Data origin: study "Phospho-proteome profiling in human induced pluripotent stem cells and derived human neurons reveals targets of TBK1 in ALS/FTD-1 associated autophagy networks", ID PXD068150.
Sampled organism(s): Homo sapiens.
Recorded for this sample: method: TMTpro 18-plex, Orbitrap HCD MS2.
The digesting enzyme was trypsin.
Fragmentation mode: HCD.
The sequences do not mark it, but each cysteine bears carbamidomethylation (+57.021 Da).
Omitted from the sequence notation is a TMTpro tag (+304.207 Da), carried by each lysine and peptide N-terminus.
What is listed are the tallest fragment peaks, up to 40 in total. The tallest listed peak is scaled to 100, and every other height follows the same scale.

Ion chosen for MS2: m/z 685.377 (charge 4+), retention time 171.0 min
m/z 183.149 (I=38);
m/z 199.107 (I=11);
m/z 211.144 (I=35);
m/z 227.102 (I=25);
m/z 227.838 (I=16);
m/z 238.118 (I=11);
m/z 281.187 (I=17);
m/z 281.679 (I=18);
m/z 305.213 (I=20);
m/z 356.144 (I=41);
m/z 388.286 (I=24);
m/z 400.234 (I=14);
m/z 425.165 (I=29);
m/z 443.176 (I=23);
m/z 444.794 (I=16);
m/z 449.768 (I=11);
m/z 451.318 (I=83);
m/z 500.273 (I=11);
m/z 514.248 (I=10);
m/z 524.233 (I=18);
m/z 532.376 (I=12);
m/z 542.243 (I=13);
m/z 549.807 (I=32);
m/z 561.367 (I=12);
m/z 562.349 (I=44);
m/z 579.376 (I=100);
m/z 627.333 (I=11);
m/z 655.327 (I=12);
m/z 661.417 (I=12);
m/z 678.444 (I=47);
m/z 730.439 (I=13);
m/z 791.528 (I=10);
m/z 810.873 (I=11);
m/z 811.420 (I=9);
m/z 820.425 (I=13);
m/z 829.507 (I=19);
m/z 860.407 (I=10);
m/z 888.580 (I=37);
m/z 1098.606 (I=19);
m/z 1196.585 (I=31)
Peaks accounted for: tag ion = 305.213; y6++ = 444.794; y1+ = 451.318; y4-NH3+ = 661.417; y4+ = 678.444; y5+ = 791.528; b8-H2O++ = 810.873; b9-H3PO4++ = 820.425; b9-H2O++ = 860.407; y6+ = 888.580
Top hit: DS[Phospho]LT[Phospho]GKMHVLPLIGGK (fairly confident, 90%)
Elemental formula: C98[13C]21H205N23[15N]6O36P2S; Explained intensity: 28%; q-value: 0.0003; Species: Homo sapiens; Observed mass: 2737.479 Da; Order taken from the database: D1-L10, I13-G15